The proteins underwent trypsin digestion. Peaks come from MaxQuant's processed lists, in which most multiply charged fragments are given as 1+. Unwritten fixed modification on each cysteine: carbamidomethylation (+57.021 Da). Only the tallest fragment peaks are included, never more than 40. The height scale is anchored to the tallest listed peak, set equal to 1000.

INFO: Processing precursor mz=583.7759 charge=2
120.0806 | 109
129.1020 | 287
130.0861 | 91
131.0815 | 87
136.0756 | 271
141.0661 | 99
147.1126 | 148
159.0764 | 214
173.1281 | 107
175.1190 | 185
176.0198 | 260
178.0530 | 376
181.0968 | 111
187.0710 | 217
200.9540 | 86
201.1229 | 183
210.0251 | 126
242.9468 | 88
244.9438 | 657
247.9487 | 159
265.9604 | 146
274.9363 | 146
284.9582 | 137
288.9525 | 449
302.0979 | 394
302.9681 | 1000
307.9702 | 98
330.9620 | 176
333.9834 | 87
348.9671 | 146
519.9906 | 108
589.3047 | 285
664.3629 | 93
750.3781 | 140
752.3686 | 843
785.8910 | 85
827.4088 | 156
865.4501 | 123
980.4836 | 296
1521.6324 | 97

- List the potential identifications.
  GEDIYNNVSR
Match probability: 0.99

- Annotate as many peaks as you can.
  175.1190: y1 +R, 589.3047: y5, 752.3686: y6 +Y, 865.4501: y7 +I, 980.4836: y8 +D, 187.0710: b2 +GE, 302.0979: b3 +D, 159.0764: a2, 136.0756: Y immonium